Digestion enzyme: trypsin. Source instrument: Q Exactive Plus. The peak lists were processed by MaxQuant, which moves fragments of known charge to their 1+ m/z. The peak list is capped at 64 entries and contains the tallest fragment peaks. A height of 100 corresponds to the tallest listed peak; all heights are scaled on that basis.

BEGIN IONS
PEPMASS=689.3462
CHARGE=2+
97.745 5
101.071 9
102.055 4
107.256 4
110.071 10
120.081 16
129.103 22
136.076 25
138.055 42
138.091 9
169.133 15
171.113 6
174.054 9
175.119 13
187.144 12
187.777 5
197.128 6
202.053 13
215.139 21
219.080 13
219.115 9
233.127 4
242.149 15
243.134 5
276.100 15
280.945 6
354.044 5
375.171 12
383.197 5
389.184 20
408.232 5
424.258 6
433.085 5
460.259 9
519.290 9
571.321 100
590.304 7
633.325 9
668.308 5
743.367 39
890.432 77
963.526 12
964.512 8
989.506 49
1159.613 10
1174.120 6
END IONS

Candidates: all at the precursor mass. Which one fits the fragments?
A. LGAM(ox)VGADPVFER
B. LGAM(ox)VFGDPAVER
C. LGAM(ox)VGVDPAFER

Choice B, LGAM(ox)VFGDPAVER. b and y ion matches: 6 for A, 8 for B and 6 for C.

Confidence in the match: 99%
What each peak is: 571.321: y(5), 890.432: y(8), 989.506: y(9), 743.367: y(7), 389.184: b(4), 120.081: imm. F, 276.100: int GAM(ox), 242.149: b(3), 219.080: int AM(ox), 175.119: y(1), 375.171: int GAM(ox)V, 171.113: b(2), 424.258: b(5)-CH4SO, 102.055: imm. E